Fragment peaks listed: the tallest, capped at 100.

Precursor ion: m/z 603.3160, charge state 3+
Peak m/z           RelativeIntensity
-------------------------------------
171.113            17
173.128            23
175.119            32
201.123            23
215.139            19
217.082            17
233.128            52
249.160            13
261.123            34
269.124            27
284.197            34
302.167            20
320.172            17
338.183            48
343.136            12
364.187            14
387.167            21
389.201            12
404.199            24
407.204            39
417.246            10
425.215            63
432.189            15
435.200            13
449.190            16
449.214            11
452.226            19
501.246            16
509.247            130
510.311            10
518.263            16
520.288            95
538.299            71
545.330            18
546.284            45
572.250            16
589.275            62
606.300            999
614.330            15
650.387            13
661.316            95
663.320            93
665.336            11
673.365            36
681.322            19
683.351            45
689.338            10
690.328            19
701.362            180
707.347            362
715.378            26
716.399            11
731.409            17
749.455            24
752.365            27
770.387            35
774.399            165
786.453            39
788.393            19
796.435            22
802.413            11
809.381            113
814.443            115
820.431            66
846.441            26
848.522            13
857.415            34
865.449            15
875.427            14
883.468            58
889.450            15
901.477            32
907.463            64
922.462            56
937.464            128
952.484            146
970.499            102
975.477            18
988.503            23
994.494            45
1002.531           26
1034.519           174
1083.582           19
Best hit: VTHSIYLSSITPGNYR (confidence 99%)
Mods: none
Explained intensity: 63%
Backbone bonds with an ion: 13 of 15
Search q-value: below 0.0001
Source protein: Uncharacterized protein (g.16397, A0A1B6FN05)
Order not fixed by the main ion series: V1-T2, N14-Y15
Matched peaks: a2 = 173.128; y1 = 175.119; b2 = 201.123; int IT = 215.139; int PGN = 269.124; b3-H2O = 320.172; b3 = 338.183; int SIY = 364.187; int SSIT = 389.201; b4-H2O = 407.204; b4 = 425.215; int PGNY = 432.189; y3-NH3 = 435.200; y3 = 452.226; int HSIY = 501.246; y4 = 509.247; b5-H2O = 520.288; b5 = 538.299; y5-NH3 = 589.275; y5 = 606.300; a6 = 673.365; b6-H2O = 683.351; y6-H2O = 689.338; b6 = 701.362; y6 = 707.347; a7 = 786.453; b7-H2O = 796.435; y7-H2O = 802.413; b7 = 814.443; y7 = 820.431; b8-H2O = 883.468; y8-H2O = 889.450; b8 = 901.477; y8 = 907.463; b9-H2O = 970.499; b9 = 988.503; y9 = 994.494; b10-H2O = 1083.582

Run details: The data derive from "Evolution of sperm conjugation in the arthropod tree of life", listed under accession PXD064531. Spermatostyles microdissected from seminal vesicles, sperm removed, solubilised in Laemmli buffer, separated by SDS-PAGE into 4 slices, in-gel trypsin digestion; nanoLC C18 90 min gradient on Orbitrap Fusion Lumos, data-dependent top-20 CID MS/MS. The sample: organism: Cuerna striata; material: spermatostyles (pooled from several males); extract: SDS-PAGE gel slice, in-gel tryptic digest; fraction: gel slice 2. Peptides were generated by digestion with trypsin. The mass spectrometer used for acquisition was Orbitrap Fusion Lumos.